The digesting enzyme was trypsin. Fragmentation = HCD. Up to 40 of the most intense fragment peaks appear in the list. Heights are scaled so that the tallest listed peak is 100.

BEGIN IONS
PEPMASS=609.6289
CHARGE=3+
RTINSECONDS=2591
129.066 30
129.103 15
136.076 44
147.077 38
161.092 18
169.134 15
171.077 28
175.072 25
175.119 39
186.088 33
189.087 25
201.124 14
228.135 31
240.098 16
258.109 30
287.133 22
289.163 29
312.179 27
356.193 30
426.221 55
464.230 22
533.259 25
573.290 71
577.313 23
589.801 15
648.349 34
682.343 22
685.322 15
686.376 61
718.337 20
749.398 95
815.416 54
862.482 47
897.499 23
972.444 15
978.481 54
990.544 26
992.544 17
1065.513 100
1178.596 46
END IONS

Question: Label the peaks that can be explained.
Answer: 175.119 (y(1)) | 289.163 (y(2)) | 426.221 (y(3)) | 573.290 (y(4)) | 686.376 (y(5)) | 815.416 (y(6)) | 978.481 (y(7)) | 1065.513 (y(8)) | 533.259 (y(8)^2) | 1178.596 (y(9)) | 589.801 (y(9)^2) | 682.343 (y(11)^2) | 175.072 (b(2)) | 258.109 (b(3)-H2O) | 147.077 (a(2)) | 161.092 (ST-CO internal) | 171.077 (ST-H2O internal) | 186.088 (GQ internal) | 189.087 (ST internal) | 201.124 (LS internal) | 287.133 (TGQ internal) | 136.076 (imm(Y))

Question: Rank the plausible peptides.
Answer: SSTSTGQLSYELFHNR (prob. 0.99)

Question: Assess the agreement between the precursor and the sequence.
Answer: With a calculated m/z of 609.6271, the error comes to +2.9 ppm.

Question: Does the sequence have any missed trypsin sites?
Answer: Missed cleavages: none.